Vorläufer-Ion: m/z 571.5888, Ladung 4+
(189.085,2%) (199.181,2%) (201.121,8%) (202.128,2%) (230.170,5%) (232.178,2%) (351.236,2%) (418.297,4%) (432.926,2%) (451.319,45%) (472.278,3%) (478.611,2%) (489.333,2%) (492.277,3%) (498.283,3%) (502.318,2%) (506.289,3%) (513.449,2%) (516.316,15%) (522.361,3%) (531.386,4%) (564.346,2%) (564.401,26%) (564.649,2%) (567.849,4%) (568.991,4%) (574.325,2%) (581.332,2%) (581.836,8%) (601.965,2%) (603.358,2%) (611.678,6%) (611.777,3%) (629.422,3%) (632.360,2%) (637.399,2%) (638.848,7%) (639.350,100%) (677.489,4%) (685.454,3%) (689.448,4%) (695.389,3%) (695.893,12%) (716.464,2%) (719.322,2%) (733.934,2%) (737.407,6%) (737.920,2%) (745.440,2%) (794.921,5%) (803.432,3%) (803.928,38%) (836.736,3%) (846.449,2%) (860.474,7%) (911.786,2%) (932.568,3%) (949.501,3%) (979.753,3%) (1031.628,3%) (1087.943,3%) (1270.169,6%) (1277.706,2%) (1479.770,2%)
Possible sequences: {"[TMTpro]-RPFGVAVMDITDIIK[TMTpro]": "very strong, 99%"}
Share of listed intensity explained: 65% | Backbone bonds with an ion: 8 of 14 | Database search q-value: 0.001 | Species: Homo sapiens | Residues the ladder does not order: R1-A6, T11-D12
Assigned peaks: y1+ = 451.319 | y2+ = 564.401 | y3+ = 677.489 | b6+ = 932.568 | b7+ = 1031.628 | b7++ = 516.316 | b8++ = 581.836 | b9+ = 1277.706 | b9++ = 639.350 | b10++ = 695.893 | b12++ = 803.928 | b13++ = 860.474 | b11-H2O++ = 737.407 | b12-H2O++ = 794.921

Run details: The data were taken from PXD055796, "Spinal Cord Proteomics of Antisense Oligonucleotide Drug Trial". Organism(s): Homo sapiens. Sample conditions: run type: fraction series; material: spinal cord tissue; extract: high-pH reversed-phase peptide fraction; fraction: 28. The proteins were cleaved with trypsin. The measurements used Orbitrap Astral as the mass spectrometer and HCD for fragmentation.